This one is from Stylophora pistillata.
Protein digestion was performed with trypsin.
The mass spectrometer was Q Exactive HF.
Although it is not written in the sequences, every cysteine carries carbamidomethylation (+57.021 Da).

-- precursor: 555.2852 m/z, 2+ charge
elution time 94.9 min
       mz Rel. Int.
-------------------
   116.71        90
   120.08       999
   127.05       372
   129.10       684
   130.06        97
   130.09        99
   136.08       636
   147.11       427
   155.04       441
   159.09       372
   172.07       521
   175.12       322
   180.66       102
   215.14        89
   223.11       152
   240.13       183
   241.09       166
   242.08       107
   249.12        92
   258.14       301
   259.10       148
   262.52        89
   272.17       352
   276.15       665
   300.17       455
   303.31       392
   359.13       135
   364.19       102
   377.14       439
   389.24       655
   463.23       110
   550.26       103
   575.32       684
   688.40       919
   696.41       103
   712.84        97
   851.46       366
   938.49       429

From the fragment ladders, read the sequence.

The precursor is at m/z 555.2852, its charge is 2+, and its neutral mass is 1108.556 Da.

y series, read from the C-terminus, starting from water plus a proton (19.018):
y1 147.11: +128.09 = K
y2 276.15: +129.04 = E
y3 389.24: +113.09 = L/I
y4 575.32: +186.08 = W
y5 688.40: +113.08 = L/I
y6 851.46: +163.06 = Y
y7 938.49: +87.03 = S
Step from the final y ion to the whole peptide (MH+): 171.07 = a gap consistent with G + N

b series (read from the N-terminus; start 1.007, a proton):
b2 172.07: +171.06 = a gap consistent with G + N
b3 259.10: +87.03 = S

Combined: <171.06>SYLWLEK. These steps give only the mass of each gap. Each L may be isoleucine.

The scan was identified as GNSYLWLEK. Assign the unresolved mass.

171.06 Da is GN, whose residues add up to 171.064.
The peptide's calculated mass is 1108.555 Da.

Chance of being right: 0.99
Labelled peaks:
  688.40 y5
  129.10 y1-H2O
  575.32 y4
  276.15 y2
  389.24 y3
  136.08 imm(Y)
  172.07 b2
  300.17 int. LW
  155.04 b2-NH3
  938.49 y7
  147.11 y1
  159.09 imm(W)
  851.46 y6
  272.17 int. LW-CO
  258.14 y2-H2O
  241.09 b3-H2O
  259.10 b3
  463.23 int. YLW
  242.08 b3-NH3
  550.26 int. SYLW
  364.19 int. SYL
  130.09 y1-NH3